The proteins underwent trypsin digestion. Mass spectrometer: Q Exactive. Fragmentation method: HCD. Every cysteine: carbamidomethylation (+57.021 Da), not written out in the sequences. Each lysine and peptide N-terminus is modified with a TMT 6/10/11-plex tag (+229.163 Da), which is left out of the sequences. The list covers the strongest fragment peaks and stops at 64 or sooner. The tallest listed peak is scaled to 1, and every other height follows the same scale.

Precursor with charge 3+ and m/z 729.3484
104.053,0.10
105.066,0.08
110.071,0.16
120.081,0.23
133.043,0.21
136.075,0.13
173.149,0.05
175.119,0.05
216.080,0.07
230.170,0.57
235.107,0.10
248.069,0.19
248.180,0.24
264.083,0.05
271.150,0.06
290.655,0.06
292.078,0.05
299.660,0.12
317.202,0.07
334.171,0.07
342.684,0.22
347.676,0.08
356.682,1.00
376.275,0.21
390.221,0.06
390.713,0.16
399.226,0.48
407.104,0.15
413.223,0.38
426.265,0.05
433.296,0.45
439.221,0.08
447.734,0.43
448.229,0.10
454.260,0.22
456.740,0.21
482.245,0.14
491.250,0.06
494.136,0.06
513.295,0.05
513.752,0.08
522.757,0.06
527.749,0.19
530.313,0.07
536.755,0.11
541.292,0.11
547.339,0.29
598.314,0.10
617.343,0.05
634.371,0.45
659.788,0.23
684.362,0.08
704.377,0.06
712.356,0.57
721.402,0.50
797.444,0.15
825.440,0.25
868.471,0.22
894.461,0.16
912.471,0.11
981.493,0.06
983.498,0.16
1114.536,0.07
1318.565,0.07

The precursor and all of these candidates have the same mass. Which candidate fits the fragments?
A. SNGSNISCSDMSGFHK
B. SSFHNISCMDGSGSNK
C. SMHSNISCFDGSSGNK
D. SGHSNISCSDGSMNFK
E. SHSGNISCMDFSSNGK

Answer: E, SHSGNISCMDFSSNGK.

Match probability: 99%
Assignments:
376.275 y1
433.296 y2
547.339 y3
634.371 y4
721.402 y5
868.471 y6
983.498 y7
1114.536 y8
317.202 b1
454.260 b2
541.292 b3
271.150 b3^2
598.314 b4
299.660 b4^2
712.356 b5
356.682 b5^2
825.440 b6
413.223 b6^2
912.471 b7
456.740 b7^2
536.755 b8^2
1318.565 b10
659.788 b10^2
530.313 y3-NH3
617.343 y4-NH3
704.377 y5-NH3
290.655 b4-H2O^2
347.676 b5-H2O^2
894.461 b7-H2O
447.734 b7-H2O^2
448.229 b7-NH3^2
527.749 b8-H2O^2
426.265 a2
513.295 a3
684.362 a5
797.444 a6
235.107 internal-FS
248.069 internal-SC
264.083 internal-CM-CO
292.078 internal-CM
407.104 internal-CMD
494.136 internal-SCMD
104.053 immonium M
110.071 immonium H
120.081 immonium F
133.043 immonium C(cam)
230.170 whole tag